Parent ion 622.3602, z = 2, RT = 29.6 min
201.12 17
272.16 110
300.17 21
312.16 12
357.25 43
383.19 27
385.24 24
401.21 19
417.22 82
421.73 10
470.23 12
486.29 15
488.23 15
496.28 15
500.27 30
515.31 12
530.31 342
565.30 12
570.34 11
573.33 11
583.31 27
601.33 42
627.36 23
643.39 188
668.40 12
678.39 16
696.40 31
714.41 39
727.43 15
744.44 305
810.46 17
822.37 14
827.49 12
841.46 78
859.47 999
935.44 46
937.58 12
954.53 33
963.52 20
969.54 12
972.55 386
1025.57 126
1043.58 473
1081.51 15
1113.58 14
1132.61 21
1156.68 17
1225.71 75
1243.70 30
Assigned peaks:
m/z 417.22: y3
m/z 530.31: y4
m/z 643.39: y5
m/z 744.44: y6
m/z 859.47: y7
m/z 972.55: y8
m/z 1043.58: y9
m/z 1156.68: y10
m/z 201.12: b2
m/z 272.16: b3
m/z 385.24: b4
m/z 500.27: b5
m/z 601.33: b6
m/z 714.41: b7
m/z 827.49: b8
m/z 841.46: y7-18
m/z 421.73: y7-17^2+
m/z 954.53: y8-18
m/z 1025.57: y9-18
m/z 583.31: b6-18
m/z 696.40: b7-18
m/z 357.25: a4
m/z 573.33: a6
m/z 1243.70: precursor
Hits:
#1 SIAIDTIINQR (99%)
Modifications: none | Chemical formula: C53H94N16O18 | Calculated mass: 1242.6932 Da | Precursor mass error: +10.2 ppm | Species: Phytophthora nicotianae | Residues whose order the peaks leave open: N9-R11

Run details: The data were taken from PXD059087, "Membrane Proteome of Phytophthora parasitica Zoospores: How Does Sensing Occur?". Species sampled: Phytophthora nicotianae. Conditions of this sample: material: zoospore flagella membrane fraction; time: zoospore stage; medium: V8 liquid medium, then 2% water agar for 7 days, zoospores released in water; extract: membrane-enriched (Mem-PER), SDS-PAGE gel band in-gel tryptic digest. Peptides were generated by digestion with trypsin. Instrument for these spectra: timsTOF Pro.